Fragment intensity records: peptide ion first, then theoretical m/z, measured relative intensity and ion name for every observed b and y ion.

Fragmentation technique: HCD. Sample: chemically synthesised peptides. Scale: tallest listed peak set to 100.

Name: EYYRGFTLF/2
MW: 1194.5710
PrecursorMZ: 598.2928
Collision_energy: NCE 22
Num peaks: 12
166.086 100 y1
279.170 61 y2
293.113 7 b2
380.218 10 y3
459.211 11 b7^2
515.753 15 b8^2
612.278 6 b4
740.409 5 y6
816.367 19 b6
903.472 26 y7
917.415 82 b7
1030.499 90 b8

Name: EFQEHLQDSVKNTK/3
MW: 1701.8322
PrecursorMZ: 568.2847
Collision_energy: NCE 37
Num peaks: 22
147.113 39 y1
245.653 3 y4^2
248.160 54 y2
277.118 5 b2
295.187 5 y5^2
338.703 28 y6^2
362.203 95 y3
460.246 5 y8^2
490.298 100 y4
516.788 11 y9^2
585.317 69 y10^2
589.367 32 y5
649.839 19 y11^2
671.278 6 b5
676.399 58 y6
713.868 11 y12^2
784.362 6 b6
787.402 6 y13^2
791.426 71 y7
919.484 45 y8
1032.568 52 y9
1169.627 6 y10

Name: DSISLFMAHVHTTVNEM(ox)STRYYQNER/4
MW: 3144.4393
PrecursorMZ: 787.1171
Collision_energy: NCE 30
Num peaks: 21
175.119 19 y1
203.066 30 b2
316.150 17 b3
403.182 21 b4
565.273 2 y8^2
682.307 11 y10^2
709.326 4 y5
761.019 19 y18^3
784.698 13 y19^3
803.849 9 y12^2
828.378 23 y20^3
877.401 64 y21^3
903.907 13 y14^2
915.095 40 y22^3
944.106 100 y23^3
954.431 30 y15^2
981.801 15 y24^3
1022.961 66 y16^2
1072.495 23 y17^2
1141.024 13 y18^2
1176.543 9 y19^2

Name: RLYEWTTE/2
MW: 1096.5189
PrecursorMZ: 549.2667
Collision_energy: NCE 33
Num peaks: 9
148.060 73 y1
249.108 84 y2
270.192 5 b2
350.156 3 y3
433.256 15 b3
562.298 100 b4
748.378 65 b5
849.425 38 b6
950.473 21 b7

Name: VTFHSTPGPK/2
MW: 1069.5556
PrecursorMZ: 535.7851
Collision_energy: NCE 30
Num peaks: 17
147.113 9 y1
201.123 18 b2
244.166 12 y2
301.187 6 y3
362.193 100 y7^2
398.240 41 y4
435.727 89 y8^2
485.251 10 b4
486.251 77 y9^2
499.287 13 y5
572.283 5 b5
586.320 74 y6
673.330 4 b6
723.378 58 y7
827.405 9 b8
870.447 47 y8
971.495 10 y9

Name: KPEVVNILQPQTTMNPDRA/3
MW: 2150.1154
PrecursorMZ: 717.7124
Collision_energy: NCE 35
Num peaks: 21
181.095 4 y3^2
226.155 7 b2
246.156 32 y2
334.192 8 b6^2
355.198 9 b3
390.734 8 b7^2
447.276 3 b8^2
454.266 15 b4
458.236 44 y4
553.334 14 b5
565.767 40 y10^2
572.279 27 y5
667.377 68 b6
703.319 24 y6
780.461 100 b7
804.367 35 y7
893.545 33 b8
905.415 58 y8
1021.604 26 b9
1033.473 14 y9
1130.526 86 y10

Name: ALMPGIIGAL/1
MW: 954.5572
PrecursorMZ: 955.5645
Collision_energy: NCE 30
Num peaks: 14
132.102 2 y1
185.128 19 b2
203.139 6 y2
260.160 5 y3
316.169 11 b3
373.245 17 y4
470.243 21 b5
486.329 2 y5
583.327 36 b6
640.403 100 y7
696.411 8 b7
753.433 2 b8
771.443 9 y8
824.470 3 b9

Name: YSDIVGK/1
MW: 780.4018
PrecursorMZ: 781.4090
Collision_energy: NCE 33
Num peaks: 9
147.113 9 y1
204.134 32 y2
251.103 8 b2
303.203 52 y3
366.130 100 b3
416.287 12 y4
479.214 38 b4
531.314 7 y5
578.282 5 b5

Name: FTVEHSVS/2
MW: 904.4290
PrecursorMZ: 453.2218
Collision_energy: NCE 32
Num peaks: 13
106.050 46 y1
205.118 11 y2
249.123 85 b2
307.650 19 b5^2
329.164 6 y6^2
351.166 19 b6^2
429.209 100 y4
558.252 48 y5
614.293 18 b5
657.320 83 y6
701.325 34 b6
758.368 80 y7
800.394 5 b7

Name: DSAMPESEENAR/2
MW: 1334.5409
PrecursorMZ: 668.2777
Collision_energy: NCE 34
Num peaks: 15
175.119 12 y1
203.066 5 b2
246.156 2 y2
274.103 31 b3
360.199 4 y3
405.144 2 b4
466.209 34 y8^2
489.242 5 y4
531.730 4 y9^2
618.284 4 y5
705.316 19 y6
834.359 11 y7
931.412 100 y8
1062.452 5 y9
1133.489 2 y10

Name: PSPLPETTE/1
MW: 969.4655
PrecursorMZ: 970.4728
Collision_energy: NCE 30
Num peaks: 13
148.060 2 y1
185.092 7 b2
249.108 2 y2
282.145 7 b3
350.156 9 y3
395.229 16 b4
492.282 4 b5
576.251 100 y5
621.324 6 b6
689.335 4 y6
722.372 3 b7
786.388 22 y7
873.420 4 y8

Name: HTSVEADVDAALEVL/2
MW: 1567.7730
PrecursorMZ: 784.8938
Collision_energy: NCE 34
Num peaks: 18
132.102 19 y1
231.170 26 y2
239.114 9 b2
370.664 12 b7^2
420.198 53 b8^2
425.214 6 b4
477.712 60 b9^2
513.230 76 b10^2
548.749 25 b11^2
554.257 18 b5
625.294 12 b6
740.321 44 b7
839.389 19 b8
954.416 53 b9
1025.453 42 b10
1096.491 100 b11
1209.575 17 b12
1338.617 23 b13

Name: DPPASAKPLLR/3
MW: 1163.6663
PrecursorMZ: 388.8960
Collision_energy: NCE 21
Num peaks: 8
213.087 8 b2
249.674 5 y4^2
392.756 5 y7^2
428.274 8 y8^2
476.801 100 y9^2
498.340 9 y4
525.327 2 y10^2
784.504 3 y7

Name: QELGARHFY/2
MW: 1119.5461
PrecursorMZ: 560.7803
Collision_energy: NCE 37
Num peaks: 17
182.081 23 y1
258.108 27 b2
329.150 19 y2
371.193 7 b3
375.688 6 y6^2
396.709 4 b7^2
432.230 7 y7^2
466.208 19 y3
470.243 20 b8^2
622.310 12 y4
655.352 14 b6
693.347 15 y5
750.368 100 y6
792.411 10 b7
863.452 93 y7
939.480 2 b8
992.495 19 y8